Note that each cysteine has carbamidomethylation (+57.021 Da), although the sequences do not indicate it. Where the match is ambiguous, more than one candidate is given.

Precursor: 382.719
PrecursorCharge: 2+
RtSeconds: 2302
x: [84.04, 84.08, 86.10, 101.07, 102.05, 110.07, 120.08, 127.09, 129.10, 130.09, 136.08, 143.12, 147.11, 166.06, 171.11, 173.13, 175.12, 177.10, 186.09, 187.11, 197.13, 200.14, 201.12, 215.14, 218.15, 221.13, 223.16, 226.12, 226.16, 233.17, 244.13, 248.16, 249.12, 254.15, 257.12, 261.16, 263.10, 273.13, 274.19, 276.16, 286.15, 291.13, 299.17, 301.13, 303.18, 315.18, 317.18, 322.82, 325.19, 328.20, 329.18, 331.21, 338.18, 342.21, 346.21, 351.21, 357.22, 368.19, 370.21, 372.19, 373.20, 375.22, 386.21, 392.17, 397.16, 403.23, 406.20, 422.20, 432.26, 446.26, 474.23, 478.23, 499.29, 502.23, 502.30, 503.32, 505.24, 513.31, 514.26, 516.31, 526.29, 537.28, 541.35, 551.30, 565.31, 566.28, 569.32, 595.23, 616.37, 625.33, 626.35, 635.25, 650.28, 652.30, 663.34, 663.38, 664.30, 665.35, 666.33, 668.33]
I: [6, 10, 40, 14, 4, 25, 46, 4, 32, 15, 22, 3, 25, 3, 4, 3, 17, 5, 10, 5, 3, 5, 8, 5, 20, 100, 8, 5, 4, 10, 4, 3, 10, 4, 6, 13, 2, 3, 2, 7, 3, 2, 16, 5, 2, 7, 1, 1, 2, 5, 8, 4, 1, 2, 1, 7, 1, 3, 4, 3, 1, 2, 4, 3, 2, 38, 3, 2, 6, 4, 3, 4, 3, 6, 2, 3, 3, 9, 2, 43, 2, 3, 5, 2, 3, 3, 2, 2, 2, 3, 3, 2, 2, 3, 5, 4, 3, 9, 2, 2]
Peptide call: TFIGQAK
How sure: 99%
Modifications: none; Explained intensity: 60%; Bonds covered: 6 of 6; Observed mass: 763.423 Da
Annotated peaks: 84.04 [imm. Q-NH3] | 84.08 [imm. K-NH3] | 86.10 [imm. L/I] | 101.07 [imm. Q] | 120.08 [imm. F] | 129.10 [y1-H2O] | 130.09 [y1-NH3] | 143.12 [int(IG-CO)] | 147.11 [y1] | 171.11 [int(IG)] | 186.09 [int(GQ)] | 200.14 [y2-H2O] | 201.12 [y2-NH3] | 218.15 [y2] | 221.13 [a2] | 249.12 [b2] | 257.12 [int(GQA)] | 299.17 [int(IGQ)] | 328.20 [y3-H2O] | 329.18 [y3-NH3] | 346.21 [y3] | 370.21 [int(IGQA)] | 386.21 [y4-NH3] | 403.23 [y4] | 499.29 [y5-NH3] | 516.31 [y5] | 663.38 [y6]

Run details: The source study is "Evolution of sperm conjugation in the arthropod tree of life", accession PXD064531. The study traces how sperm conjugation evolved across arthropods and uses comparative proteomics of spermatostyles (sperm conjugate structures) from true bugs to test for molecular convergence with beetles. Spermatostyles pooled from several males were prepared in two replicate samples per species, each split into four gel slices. Protease used: trypsin. The instrument used was Orbitrap Fusion Lumos.